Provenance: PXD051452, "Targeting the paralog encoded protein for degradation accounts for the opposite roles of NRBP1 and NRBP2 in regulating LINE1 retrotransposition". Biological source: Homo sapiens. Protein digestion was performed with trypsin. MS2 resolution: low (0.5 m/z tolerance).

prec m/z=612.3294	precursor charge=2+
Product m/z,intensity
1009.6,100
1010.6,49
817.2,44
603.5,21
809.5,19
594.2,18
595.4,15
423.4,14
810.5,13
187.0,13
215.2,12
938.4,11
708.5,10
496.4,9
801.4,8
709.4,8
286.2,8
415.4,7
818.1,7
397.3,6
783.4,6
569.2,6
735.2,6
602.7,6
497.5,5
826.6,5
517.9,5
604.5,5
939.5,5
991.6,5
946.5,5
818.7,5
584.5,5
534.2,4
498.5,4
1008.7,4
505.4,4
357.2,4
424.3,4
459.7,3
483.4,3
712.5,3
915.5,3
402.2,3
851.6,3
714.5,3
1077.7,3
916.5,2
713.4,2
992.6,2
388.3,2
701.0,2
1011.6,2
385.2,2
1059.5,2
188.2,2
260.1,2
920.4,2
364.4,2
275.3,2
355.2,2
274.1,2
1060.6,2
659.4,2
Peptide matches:
  TIAETE[Methyl]AAYLK	0.90
Formula: C55H90N12O19
Mass error: -0.2 ppm
Cleavages seen: 7 of 10
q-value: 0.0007
Source protein: Microtubule nucleation factor SSNA1 (SSNA1, O43805)
Residues: 74-84
Organism: Homo sapiens
Order not shown by the fragments: T1-I2, Y9-L10
Assigned peaks:
215.2 → b2
286.2 → b3
397.3 → b4-H2O
415.4 → b4
423.4 → y3
424.3 → y3 iso1
496.4 → y9-H2O 2+
505.4 → y9 2+
603.5 → precursor-H2O 2+
659.4 → b6
708.5 → y6
783.4 → b8-H2O
801.4 → b8
809.5 → y7
938.4 → y8
939.5 → y8 iso1
946.5 → b9-H2O
991.6 → y9-H2O
1009.6 → y9
1010.6 → y9 iso1
1059.5 → b10-H2O
1077.7 → b10